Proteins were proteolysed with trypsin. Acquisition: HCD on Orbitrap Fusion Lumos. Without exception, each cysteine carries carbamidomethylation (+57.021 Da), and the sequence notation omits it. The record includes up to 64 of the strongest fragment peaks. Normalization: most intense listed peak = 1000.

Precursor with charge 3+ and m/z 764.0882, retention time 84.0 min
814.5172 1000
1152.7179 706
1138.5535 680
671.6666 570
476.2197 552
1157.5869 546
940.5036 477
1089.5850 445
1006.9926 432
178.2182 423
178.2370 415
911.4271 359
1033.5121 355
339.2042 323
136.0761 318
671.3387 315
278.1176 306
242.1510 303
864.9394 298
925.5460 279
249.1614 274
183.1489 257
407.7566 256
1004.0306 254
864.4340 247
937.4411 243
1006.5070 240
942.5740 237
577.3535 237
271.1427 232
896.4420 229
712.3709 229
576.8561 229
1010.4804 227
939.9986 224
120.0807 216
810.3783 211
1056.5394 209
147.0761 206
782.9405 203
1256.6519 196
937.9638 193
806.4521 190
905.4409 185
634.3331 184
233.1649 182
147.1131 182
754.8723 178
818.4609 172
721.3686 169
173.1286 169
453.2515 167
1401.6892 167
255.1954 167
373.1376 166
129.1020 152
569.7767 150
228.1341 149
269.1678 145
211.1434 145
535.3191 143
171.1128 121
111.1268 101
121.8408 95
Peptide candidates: no confident match